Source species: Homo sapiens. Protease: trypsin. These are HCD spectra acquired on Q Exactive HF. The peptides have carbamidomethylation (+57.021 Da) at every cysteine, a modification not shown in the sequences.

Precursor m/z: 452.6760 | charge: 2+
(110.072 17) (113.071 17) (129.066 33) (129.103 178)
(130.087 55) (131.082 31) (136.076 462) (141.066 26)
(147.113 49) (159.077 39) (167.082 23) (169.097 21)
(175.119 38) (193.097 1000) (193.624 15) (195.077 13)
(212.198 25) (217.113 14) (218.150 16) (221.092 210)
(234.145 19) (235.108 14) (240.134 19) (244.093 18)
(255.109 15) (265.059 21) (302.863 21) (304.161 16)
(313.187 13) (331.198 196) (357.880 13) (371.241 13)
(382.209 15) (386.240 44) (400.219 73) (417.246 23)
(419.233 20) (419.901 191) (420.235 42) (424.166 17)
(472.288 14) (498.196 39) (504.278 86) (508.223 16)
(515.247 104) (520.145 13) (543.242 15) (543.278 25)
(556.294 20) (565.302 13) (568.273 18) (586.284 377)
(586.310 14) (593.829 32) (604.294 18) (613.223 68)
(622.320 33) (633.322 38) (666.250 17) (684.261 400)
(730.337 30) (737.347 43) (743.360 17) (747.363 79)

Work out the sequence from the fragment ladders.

The precursor's neutral mass is 903.337 Da, given m/z 452.6760 and charge 2+.

Starting from water plus a proton (19.018), the y series reads from the C-terminus:
y1 147.113: +128.095 = K
y2 234.145: +87.032 = S
y3 331.198: +97.053 = P
y4 498.196: +166.998 = S(+79.97)
y5 613.223: +115.027 = D
y6 684.261: +71.038 = A
Taking the last y ion from MH+ leaves 220.08 = a gap (could be G + Y, in either order)

Combined: (220.08 Da)ADS(ph)PSK. These steps give only the mass of each gap.

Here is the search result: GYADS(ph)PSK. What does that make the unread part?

The gap of 220.08 is GY, calculated 220.085.
Its calculated mass is 903.338 Da, and the precursor gives 903.337.

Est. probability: 0.99
Peak identities:
y1-H2O 129.103
y1-NH3 130.087
imm Y 136.076
y1 147.113
a2 193.097
b2 221.092
y2 234.145
internal YA 235.108
internal S(ph)P 265.059
y3-H2O 313.187
y3 331.198
y4-H3PO4 400.219
y7++ 424.166
y4 498.196
y5-H3PO4 515.247
y6-H3PO4 586.284
y5 613.223
y6-H2O 666.250
y6 684.261
Apparently also in the isolation window: GTNESLER [z=2] - b2 159.077, y1 175.119, y2 304.161, y3 417.246, y4 504.278, y5 633.322, y6 747.363